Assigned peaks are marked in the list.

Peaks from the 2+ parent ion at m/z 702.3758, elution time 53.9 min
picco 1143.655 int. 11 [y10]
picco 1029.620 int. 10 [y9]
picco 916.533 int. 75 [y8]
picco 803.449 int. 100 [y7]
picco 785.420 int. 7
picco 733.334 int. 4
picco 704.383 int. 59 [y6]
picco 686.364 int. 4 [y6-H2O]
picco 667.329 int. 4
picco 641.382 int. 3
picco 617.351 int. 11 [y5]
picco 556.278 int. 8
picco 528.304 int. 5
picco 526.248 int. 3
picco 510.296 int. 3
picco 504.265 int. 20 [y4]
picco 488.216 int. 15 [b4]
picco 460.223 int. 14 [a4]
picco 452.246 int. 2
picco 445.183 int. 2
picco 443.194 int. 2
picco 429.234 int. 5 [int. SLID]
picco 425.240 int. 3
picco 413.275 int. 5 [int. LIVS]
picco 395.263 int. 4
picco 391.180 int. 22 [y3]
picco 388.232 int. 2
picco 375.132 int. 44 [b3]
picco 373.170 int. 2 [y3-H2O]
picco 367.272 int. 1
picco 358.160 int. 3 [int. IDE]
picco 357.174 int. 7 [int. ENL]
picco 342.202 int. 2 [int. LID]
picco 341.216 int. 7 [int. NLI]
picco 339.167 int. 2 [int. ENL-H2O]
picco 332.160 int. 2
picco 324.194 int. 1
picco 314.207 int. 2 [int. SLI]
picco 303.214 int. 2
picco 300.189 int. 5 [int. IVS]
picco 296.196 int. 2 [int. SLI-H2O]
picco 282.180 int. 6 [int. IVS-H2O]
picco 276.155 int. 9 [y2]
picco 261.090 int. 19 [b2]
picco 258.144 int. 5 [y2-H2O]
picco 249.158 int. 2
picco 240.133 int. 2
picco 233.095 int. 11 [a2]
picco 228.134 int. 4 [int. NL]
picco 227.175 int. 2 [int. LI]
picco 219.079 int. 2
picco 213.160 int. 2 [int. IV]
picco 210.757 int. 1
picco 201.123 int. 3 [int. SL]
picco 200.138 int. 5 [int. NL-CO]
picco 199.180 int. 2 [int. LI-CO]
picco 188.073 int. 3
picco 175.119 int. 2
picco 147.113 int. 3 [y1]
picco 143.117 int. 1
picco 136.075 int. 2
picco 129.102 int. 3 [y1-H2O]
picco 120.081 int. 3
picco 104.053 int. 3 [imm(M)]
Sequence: MENLIVSLIDEK
Posterior probability: 99%
Alternatives: none
Calculated mass: 1402.7378 Da; Error: -0.5 ppm; Explained intensity: 87%; Backbone bonds with an ion: 10 of 11; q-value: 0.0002; Source protein: Nitroreductase domain-containing protein (PPAR00522_LOCUS21423, A0A7S0VSV4); Residues: 150-161; Precursor neutral mass: 1402.737 Da

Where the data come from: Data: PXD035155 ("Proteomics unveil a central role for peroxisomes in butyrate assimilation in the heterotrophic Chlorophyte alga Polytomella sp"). The sample under study is from Polytomella sp. SAG 198.80. Sample details: strain: SAG 198.80; material: cells; medium: HBP medium with butyrate (1 gC/L); time: exponential growth phase. The peptides result from digestion with trypsin. The mass spectrometer was Q Exactive HF.